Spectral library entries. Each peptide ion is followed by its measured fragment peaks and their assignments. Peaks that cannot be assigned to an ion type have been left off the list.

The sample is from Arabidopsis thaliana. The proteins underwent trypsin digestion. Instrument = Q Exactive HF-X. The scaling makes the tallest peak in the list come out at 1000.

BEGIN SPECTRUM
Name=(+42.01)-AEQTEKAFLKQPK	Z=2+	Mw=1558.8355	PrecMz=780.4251
101.072 (Intensität 125) "Imm-Q"
114.055 (Intensität 70) "b1"
129.103 (Intensität 474) "y1-H2O"
130.087 (Intensität 60) "y1-NH3"
147.113 (Intensität 107) "y1"
226.155 (Intensität 232) "y2-H2O"
243.099 (Intensität 91) "b2"
244.166 (Intensität 1000) "y2"
258.108 (Intensität 99) "internal EQ"
354.215 (Intensität 99) "y3-H2O"
355.198 (Intensität 198) "y3-NH3"
371.157 (Intensität 102) "b3"
372.226 (Intensität 114) "y3"
454.194 (Intensität 158) "b4-H2O"
472.203 (Intensität 112) "b4"
583.233 (Intensität 94) "b5-H2O"
760.466 (Intensität 80) "y6"
771.918 (Intensität 109) "parent-NH3++"
800.375 (Intensität 149) "b7"
831.505 (Intensität 146) "y7"
947.448 (Intensität 168) "b8"
959.605 (Intensität 118) "y8"
1298.666 (Intensität 135) "b11-H2O"
1316.675 (Intensität 197) "b11"
END SPECTRUM
ID confidence: firm, 99%